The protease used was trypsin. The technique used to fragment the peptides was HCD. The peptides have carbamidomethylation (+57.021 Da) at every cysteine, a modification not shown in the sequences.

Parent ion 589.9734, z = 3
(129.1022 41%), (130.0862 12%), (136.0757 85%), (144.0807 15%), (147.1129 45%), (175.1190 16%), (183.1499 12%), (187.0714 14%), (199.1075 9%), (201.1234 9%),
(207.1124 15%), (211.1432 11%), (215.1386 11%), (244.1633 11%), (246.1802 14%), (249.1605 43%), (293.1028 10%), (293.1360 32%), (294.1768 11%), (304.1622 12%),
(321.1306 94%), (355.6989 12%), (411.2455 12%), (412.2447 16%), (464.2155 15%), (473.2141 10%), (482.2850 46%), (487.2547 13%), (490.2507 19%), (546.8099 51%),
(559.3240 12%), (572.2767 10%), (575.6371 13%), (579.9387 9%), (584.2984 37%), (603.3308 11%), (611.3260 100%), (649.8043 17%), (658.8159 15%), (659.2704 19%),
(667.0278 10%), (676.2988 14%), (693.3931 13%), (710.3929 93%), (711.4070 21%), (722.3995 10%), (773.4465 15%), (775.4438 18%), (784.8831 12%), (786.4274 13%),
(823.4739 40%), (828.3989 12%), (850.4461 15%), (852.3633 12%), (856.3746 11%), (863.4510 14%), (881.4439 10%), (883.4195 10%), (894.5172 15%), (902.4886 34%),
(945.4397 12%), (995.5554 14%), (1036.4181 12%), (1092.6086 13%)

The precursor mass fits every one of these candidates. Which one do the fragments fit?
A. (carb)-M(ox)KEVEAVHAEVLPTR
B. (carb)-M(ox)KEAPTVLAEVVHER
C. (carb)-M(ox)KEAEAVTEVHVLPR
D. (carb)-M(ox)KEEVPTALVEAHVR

Choose D, (carb)-M(ox)KEEVPTALVEAHVR. Compare the matched b and y ions: 5 for A, 2 for B, 1 for C and 15 for D.

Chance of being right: 99%
Fragment ions: 175.1190 is y1 +R; 411.2455 is y3 +HV; 482.2850 is y4 +A; 611.3260 is y5 +E; 710.3929 is y6 +V; 355.6989 is y6^2; 823.4739 is y7 +L; 412.2447 is y7^2; 894.5172 is y8 +A; 995.5554 is y9 +T; 1092.6086 is y10 +P; 546.8099 is y10^2; 676.2988 is b5; 945.4397 is b8 +PTA; 473.2141 is b8^2; 659.2704 is b5-17; 856.3746 is b7-18; 464.2155 is b8-18^2; 584.2984 is precursor-17^3